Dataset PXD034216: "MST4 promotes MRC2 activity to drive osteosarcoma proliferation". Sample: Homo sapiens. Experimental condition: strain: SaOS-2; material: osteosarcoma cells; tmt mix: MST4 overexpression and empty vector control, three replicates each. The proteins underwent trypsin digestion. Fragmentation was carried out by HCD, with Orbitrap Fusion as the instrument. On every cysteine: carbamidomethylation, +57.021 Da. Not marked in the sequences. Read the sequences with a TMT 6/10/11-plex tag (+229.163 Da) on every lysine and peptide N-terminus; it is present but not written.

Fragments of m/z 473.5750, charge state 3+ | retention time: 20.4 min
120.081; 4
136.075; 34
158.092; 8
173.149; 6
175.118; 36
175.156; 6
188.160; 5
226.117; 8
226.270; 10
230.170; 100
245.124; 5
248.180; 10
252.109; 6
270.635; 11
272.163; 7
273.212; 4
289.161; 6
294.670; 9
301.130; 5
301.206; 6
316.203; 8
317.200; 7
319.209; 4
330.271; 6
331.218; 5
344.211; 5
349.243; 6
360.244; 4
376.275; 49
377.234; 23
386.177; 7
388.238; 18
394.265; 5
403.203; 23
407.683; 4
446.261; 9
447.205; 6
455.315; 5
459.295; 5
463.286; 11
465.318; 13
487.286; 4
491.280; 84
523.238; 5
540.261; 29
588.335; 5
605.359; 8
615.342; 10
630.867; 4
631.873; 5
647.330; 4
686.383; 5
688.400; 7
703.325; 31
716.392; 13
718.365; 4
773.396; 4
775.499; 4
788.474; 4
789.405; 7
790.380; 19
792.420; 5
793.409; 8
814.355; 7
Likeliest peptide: FNPQYHNNR
Estimated confidence: 99%
PTMs: only the fixed ones; Precursor error: -1.6 ppm; Share of listed intensity explained: 60%; Cleavages seen: 8 of 8; Protein: SPATS2-like protein (SPATS2L, Q9NUQ6); Protein positions: 437-445; Neutral mass: 1417.703 Da
Marked peaks: 175.118 (y1), 289.161 (y2), 403.203 (y3), 540.261 (y4), 270.635 (y4^2), 703.325 (y5), 377.234 (b1), 491.280 (b2), 588.335 (b3), 716.392 (b4), 158.092 (y1-NH3), 386.177 (y3-NH3), 523.238 (y4-NH3), 814.355 (y6-NH3), 407.683 (y6-NH3^2), 349.243 (a1), 463.286 (a2), 688.400 (a4), 226.117 (internal-PQ), 252.109 (internal-HN), 301.130 (internal-YH), 120.081 (immonium F), 136.075 (immonium Y), 230.170 (cleaved tag)